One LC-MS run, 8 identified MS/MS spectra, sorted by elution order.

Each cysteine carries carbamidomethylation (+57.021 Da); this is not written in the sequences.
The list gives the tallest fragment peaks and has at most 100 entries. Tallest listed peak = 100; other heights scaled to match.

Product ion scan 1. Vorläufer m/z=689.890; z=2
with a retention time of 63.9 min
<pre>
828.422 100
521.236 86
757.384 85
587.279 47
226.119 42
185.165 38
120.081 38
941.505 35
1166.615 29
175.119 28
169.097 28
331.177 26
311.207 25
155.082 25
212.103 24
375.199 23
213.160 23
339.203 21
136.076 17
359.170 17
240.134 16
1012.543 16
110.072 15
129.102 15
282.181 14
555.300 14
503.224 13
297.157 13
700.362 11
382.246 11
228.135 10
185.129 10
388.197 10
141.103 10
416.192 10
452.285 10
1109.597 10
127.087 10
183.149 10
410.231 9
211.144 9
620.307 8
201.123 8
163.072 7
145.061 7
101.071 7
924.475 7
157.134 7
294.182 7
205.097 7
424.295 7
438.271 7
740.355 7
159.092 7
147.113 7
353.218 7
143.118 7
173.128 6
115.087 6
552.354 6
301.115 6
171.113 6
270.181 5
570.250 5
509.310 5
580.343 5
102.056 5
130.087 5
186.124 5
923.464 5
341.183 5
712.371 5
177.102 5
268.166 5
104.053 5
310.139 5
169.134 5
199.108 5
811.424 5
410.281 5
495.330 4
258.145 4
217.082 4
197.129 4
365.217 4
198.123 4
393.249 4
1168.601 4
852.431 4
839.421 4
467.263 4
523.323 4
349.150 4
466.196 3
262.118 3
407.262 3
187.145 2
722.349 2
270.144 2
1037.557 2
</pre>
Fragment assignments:
- 102.06: Imm-E
- 175.12: y1+
- 185.17: a2+
- 213.16: b2+
- 226.12: int GPA
- 268.17: int LGP
- 270.18: b3+
- 282.18: int PAL
- 339.20: int LGPA
- 353.22: int PALA
- 375.20: y3+
- 438.27: b5+
- 523.32: int PALAGL
- 555.30: y11++
- 570.25: y5-NH3+
- 587.28: y5+
- 700.36: y6+
- 740.36: y7-NH3+
- 757.38: y7+
- 828.42: y8+
- 924.48: y9-NH3+
- 941.51: y9+
- 1012.54: y10+
- 1109.60: y11+
- 1166.62: y12+
Best hit: VLGPALAGLPDAER, confident, 99%
Formula: C61H103N17O19 | Calculated mass: 1377.7616 Da | Intensity explained: 45% | Residues the ladder does not order: V1-L2, P10-D11, A12-E13

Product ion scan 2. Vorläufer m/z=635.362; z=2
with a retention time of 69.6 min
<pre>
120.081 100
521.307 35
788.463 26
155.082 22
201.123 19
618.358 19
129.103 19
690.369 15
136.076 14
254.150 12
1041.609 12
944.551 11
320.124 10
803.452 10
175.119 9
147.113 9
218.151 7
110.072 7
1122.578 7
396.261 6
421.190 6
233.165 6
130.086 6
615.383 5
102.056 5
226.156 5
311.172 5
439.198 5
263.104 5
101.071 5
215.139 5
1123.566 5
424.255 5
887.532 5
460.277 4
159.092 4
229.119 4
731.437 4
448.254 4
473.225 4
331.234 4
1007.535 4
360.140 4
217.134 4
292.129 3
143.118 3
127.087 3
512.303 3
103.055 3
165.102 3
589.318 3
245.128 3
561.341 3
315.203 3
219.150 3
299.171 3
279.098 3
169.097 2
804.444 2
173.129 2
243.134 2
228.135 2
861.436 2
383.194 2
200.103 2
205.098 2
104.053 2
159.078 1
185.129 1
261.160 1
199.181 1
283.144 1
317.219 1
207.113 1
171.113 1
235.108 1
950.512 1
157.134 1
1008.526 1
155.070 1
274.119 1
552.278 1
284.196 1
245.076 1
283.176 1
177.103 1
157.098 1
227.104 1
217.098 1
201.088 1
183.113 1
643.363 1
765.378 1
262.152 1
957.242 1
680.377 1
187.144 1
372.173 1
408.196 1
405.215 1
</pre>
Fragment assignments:
- 175.12: y1+
- 201.12: a2+
- 228.14: int GLG
- 229.12: b2+
- 245.13: y2-NH3+
- 254.15: int PGV
- 262.15: y2+
- 284.20: int LGL
- 311.17: int PGVG
- 383.19: b4+
- 424.26: int PGVGL
- 448.25: y4+
- 512.30: y11-H2O++
- 521.31: y11++
- 561.34: y5+
- 618.36: y6+
- 731.44: y7+
- 788.46: y8+
- 887.53: y9+
- 944.55: y10+
- 1041.61: y11+
Best hit: DIPGVGLGLSVSR, confident, 99%
Formula: C55H96N16O18 | Calculated mass: 1268.7089 Da | Intensity explained: 32% | Residues the ladder does not order: D1-I2, S10-V11

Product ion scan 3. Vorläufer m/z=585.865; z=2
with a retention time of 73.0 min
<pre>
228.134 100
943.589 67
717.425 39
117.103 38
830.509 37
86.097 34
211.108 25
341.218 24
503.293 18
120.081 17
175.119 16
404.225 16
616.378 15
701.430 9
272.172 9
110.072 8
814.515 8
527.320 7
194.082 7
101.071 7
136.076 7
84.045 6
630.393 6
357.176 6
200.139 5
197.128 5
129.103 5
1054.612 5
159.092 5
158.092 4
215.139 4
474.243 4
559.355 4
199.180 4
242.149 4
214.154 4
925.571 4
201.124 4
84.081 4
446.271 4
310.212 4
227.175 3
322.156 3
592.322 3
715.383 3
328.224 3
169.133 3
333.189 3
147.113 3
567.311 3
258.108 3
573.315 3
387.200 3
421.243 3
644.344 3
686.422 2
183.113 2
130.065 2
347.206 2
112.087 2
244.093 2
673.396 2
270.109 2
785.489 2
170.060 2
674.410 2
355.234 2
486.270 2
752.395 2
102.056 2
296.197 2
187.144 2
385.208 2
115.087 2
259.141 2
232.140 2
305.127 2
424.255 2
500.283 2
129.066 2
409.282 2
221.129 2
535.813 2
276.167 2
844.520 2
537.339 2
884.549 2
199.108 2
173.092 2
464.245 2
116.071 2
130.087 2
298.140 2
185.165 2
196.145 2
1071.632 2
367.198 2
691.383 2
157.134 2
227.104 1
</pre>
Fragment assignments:
- 84.05: Imm-Q-NH3
- 86.10: Imm-L/I
- 101.07: Imm-Q
- 112.09: Imm-R-NH3
- 129.07: int GA
- 158.09: y1-NH3+
- 173.09: int AT
- 175.12: y1+
- 187.14: int LT-CO
- 197.13: int LT-H2O
- 199.18: int LL-CO
- 200.14: a2+
- 211.11: b2-NH3+
- 214.15: int QL-CO
- 215.14: int LT
- 227.18: int LL
- 228.13: b2+
- 242.15: int QL
- 259.14: y2-NH3+
- 276.17: y2+
- 310.21: int LLT-H2O
- 328.22: int LLT
- 341.22: b3+
- 347.21: y3+
- 355.23: int QLL
- 387.20: y4-NH3+
- 404.23: y4+
- 486.27: y5-NH3+
- 503.29: y5+
- 527.32: y10-H2O++
- 537.34: b5-H2O+
- 616.38: y6+
- 717.43: y7+
- 830.51: y8+
- 943.59: y9+
Best hit: VQLLTLVGATR, confident, 99%
Formula: C52H95N15O15 | Calculated mass: 1169.7132 Da | Intensity explained: 66% | Residues the ladder does not order: V1-Q2

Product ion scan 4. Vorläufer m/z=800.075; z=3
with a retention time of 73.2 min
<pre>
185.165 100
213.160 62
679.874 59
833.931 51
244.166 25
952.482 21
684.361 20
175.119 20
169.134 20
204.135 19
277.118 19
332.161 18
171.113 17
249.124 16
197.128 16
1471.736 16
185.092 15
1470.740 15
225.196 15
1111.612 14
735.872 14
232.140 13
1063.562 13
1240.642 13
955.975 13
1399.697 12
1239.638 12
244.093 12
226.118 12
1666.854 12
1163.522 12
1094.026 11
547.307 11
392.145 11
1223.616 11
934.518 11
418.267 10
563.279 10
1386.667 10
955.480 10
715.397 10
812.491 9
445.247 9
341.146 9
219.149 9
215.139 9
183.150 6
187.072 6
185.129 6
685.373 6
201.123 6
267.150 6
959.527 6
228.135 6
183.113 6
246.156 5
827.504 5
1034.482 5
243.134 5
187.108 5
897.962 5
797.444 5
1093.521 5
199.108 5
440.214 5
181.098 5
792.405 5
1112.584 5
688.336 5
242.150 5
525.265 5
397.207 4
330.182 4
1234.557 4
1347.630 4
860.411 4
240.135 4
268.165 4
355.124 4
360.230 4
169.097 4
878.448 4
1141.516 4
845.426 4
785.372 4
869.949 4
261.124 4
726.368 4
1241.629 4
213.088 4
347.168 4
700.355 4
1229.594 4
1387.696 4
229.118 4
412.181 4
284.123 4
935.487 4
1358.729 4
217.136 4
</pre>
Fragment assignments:
- 185.17: a2+
- 187.11: y2-NH3+
- 201.12: y4-NH3++
- 204.14: y2+
- 213.16: b2+
- 226.12: int GAP
- 244.09: int DGA
- 268.17: int APV
- 341.15: int DGAP
- 360.23: b3+
- 392.15: int FED
- 418.27: y4+
- 547.31: y5+
- 684.36: y6+
- 700.36: y12++
- 735.87: y13++
- 797.44: y7+
- 833.93: y15++
- 897.96: y17++
- 955.48: y18++
- 955.98: y18++ 13C
- 1093.52: y20++
- 1094.03: y20++ 13C
- 1111.61: y10+
- 1399.70: y12+
- 1470.74: y13+
- 1471.74: y13+ 13C
- 1666.85: y15+
Best hit: IVFEDGAPVACQSNLLHETLGK, confident, 99%
Formula: C105H168N28O34S | Calculated mass: 2397.1998 Da | Intensity explained: 43% | Residues the ladder does not order: I1-V2, G6-A7, P8-V9, C11-Q12, S13-L15, T19-L20, G21-K22

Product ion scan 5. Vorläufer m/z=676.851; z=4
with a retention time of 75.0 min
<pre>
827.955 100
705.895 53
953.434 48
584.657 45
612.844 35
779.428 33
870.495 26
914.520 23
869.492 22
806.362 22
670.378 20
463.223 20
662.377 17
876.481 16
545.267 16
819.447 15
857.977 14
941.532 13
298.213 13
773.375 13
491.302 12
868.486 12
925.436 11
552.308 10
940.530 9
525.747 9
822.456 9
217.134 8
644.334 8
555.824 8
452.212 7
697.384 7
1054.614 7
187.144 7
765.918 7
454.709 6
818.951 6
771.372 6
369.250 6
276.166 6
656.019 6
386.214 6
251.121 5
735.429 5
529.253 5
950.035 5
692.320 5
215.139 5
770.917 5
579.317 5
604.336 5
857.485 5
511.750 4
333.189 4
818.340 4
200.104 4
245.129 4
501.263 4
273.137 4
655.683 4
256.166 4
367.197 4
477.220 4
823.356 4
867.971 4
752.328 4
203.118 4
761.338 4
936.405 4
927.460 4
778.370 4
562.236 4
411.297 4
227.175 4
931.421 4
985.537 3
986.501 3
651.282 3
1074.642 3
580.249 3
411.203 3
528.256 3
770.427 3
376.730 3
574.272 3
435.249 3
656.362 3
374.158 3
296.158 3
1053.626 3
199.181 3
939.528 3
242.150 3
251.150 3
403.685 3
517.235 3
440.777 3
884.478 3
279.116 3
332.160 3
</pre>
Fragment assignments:
- 217.13: int FP-CO
- 245.13: int FP
- 251.12: a2+
- 251.15: int LH
- 279.12: b2+
- 332.16: int PFS
- 376.73: y7++
- 386.21: y4+
- 403.69: b6++
- 440.78: y8++
- 477.22: b7++
- 491.30: y9++
- 517.24: b8-NH3++
- 525.75: b8++
- 528.26: int LHYN
- 552.31: y15+++
- 555.82: y10++
- 574.27: b9++
- 584.66: y16+++
- 604.34: y11-NH3++
- 612.84: y11++
- 662.38: y12++
- 692.32: b5+
- 697.38: y13-NH3++
- 705.90: y13++
- 735.43: y7-NH3+
- 770.43: y14-H2O++
- 770.92: y14-NH3++
- 778.37: a6+
- 779.43: y14++
- 806.36: b6+
- 818.95: y15-H2O++
- 819.45: y15-NH3++
- 827.96: y15++
- 867.97: y16-NH3++
- 876.48: y16++
- 925.44: a7+
- 936.41: b7-NH3+
- 953.43: b7+
Best hit: FMLHYNFPPFSVNETKPLRGPGR, confident, 99%
Formula: C126H186N34O31S | Calculated mass: 2703.3744 Da | Intensity explained: 56% | Residues the ladder does not order: F1-M2, L3-Y5, P17-R19, G20-R23
Probably mixed in: SSDTAELVLENVEVPDSAR (3+), giving y3+ 333.19, y5+ 545.27, y6+ 644.33, y7+ 773.38

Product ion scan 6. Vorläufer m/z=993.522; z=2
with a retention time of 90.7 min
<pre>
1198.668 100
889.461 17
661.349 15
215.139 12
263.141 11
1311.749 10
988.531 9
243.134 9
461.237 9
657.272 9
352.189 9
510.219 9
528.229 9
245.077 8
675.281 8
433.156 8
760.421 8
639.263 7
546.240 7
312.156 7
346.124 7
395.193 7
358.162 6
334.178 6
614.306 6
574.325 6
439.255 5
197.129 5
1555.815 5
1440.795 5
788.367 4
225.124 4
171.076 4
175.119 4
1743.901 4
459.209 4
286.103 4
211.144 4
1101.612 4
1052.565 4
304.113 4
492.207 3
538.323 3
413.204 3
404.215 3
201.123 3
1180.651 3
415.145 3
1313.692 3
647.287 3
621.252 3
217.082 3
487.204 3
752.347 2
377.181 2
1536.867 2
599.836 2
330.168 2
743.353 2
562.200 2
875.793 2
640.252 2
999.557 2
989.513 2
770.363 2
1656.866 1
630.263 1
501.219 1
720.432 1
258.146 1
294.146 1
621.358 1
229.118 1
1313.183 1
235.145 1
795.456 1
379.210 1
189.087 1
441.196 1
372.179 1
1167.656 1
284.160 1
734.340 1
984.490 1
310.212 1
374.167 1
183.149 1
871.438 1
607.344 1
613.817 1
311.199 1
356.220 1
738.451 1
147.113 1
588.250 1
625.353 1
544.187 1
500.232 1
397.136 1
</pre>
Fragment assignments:
- 147.11: y1+
- 171.08: int ST-H2O
- 183.15: int LP-CO
- 189.09: int ST
- 201.12: int LS
- 211.14: int LP
- 215.14: a2+
- 217.08: int TD
- 225.12: b2-H2O+
- 229.12: int VE
- 243.13: b2+
- 245.08: int DE
- 258.15: y2-H2O+
- 286.10: int STD-H2O
- 304.11: int STD
- 310.21: int PLV
- 312.16: b3-H2O+
- 330.17: b3+
- 346.12: int TDE
- 358.16: int DEL
- 404.22: y4+
- 413.20: b4-H2O+
- 433.16: int STDE
- 439.26: int PLVE
- 459.21: int TDEL
- 461.24: y5+
- 528.23: b5-H2O+
- 538.32: int PLVEV
- 546.24: b5+
- 574.33: y6+
- 599.84: y12++
- 625.35: int PLVEVS
- 647.29: a6+
- 657.27: b6-H2O+
- 661.35: y7+
- 675.28: b6+
- 760.42: y8+
- 770.36: b7-H2O+
- 788.37: b7+
- 889.46: y9+
- 988.53: y10+
- 1101.61: y11+
- 1180.65: y12-H2O+
- 1198.67: y12+
- 1311.75: y13+
- 1440.80: y14+
- 1555.82: y15+
- 1656.87: y16+
- 1743.90: y17+
Best hit: ELSTDELPLVEVSLGGAEK, confident, 99%
Formula: C86H144N20O33 | Calculated mass: 1985.0205 Da | Intensity explained: 73% | Residues the ladder does not order: E1-L2, G16-E18

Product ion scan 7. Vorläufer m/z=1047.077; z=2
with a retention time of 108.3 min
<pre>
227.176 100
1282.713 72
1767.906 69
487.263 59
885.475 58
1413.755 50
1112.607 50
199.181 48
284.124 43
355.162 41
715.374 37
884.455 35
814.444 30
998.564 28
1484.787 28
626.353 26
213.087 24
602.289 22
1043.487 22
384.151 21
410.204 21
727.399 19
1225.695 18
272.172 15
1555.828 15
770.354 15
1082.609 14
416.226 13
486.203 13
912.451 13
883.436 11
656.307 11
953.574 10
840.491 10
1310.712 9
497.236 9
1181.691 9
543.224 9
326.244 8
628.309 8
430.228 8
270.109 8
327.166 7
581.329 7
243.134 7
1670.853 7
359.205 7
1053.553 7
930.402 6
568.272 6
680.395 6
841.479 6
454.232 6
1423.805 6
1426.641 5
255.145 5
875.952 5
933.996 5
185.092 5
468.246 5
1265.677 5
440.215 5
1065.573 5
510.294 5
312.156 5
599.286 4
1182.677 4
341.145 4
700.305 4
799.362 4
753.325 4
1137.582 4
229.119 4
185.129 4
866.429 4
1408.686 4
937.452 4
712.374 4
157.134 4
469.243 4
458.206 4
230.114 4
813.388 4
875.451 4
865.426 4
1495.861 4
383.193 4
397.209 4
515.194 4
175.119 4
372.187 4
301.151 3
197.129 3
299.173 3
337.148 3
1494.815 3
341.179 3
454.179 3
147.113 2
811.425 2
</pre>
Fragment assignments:
- 157.13: int LA-CO
- 175.12: y1+
- 185.09: int SP
- 185.13: int LA
- 197.13: int VP
- 199.18: a2+
- 213.09: int PD
- 227.18: b2+
- 229.12: int LD
- 255.15: y2-NH3+
- 272.17: y2+
- 284.12: int PDA
- 299.17: int NLA
- 312.16: int VPD
- 326.24: b3+
- 355.16: int PDAA
- 359.21: y3+
- 383.19: int VPDA
- 416.23: y4+
- 486.20: int PDAAM
- 487.26: y5+
- 543.22: int PDAAMG
- 602.29: y6+
- 680.40: b7+
- 715.37: y7+
- 814.44: y8+
- 875.45: y18-H2O++
- 875.95: y18-NH3++
- 884.46: y18++
- 885.48: y9+
- 934.00: y19++
- 998.56: y10+
- 1112.61: y11+
- 1225.70: y12+
- 1265.68: y13-NH3+
- 1282.71: y13+
- 1413.76: y14+
- 1484.79: y15+
- 1555.83: y16+
- 1670.85: y17+
- 1767.91: y18+
Best hit: LLVPDAAMGLNLAVLDAGSPR, confident, 99%
Formula: C92H157N25O28S | Calculated mass: 2092.1351 Da | Intensity explained: 69% | Residues the ladder does not order: none

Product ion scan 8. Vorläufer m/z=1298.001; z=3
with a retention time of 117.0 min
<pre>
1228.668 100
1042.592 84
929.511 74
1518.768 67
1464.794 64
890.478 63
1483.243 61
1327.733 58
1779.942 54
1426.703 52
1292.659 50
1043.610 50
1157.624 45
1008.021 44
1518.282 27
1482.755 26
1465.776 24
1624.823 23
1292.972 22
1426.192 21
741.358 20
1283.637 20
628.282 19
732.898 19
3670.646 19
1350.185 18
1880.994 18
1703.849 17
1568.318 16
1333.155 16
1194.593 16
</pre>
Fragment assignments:
- 628.28: b7-NH3+
- 732.90: y15++
- 741.36: b8-NH3+
- 890.48: y18++
- 929.51: y10+
- 1042.59: y11+
- 1157.62: y12+
- 1194.59: b12+
- 1228.67: y13+
- 1327.73: y14+
- 1464.79: y15+
- 1482.76: y28++
- 1518.28: y29++
- 1518.77: b15-H2O+
- 1779.94: y18+
Best hit: AMGNLSALVAHELTQQVDFSPFAHVADIGGSQGALLAR, probable, 90%
Formula: C171H271N49O53S | Calculated mass: 3890.9738 Da | Intensity explained: 61% | Residues the ladder does not order: A1-V9, H11-E12, L13-S20, P21-A23, G29-R38

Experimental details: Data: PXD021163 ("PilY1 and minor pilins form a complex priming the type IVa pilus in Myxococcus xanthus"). Origin (species): Myxococcus xanthus DK 1622. Sample details: strain: DK1622 derivative. Proteolysis: trypsin. Measured on Q Exactive.